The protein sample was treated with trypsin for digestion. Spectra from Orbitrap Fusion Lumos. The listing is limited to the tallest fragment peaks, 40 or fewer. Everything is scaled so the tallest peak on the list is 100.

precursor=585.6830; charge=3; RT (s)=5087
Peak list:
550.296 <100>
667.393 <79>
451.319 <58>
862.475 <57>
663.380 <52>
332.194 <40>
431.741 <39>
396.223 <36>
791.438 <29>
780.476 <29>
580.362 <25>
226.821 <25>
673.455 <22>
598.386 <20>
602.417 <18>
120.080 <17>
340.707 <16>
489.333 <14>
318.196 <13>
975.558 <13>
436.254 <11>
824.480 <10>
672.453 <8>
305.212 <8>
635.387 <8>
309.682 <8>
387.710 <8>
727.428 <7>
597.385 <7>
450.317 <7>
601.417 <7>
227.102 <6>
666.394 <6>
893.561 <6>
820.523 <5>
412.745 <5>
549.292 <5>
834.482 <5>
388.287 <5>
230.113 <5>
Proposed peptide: [+304.2071]-MNIQALLSEK[+304.2071], 0.99
Error: +0.8 ppm
Bonds covered: 9 of 9
Measured neutral mass: 1754.027 Da
Stretches of unproven order: none
Interpreted peaks: b2 at 550.296, y3 at 667.393, y1 at 451.319, b5 at 862.475, b3 at 663.380, b4 at 791.438, y4 at 780.476, y2 at 580.362, b6 at 975.558, b1 at 436.254, whole tag at 305.212, a3 at 635.387, y5 at 893.561, a5 at 834.482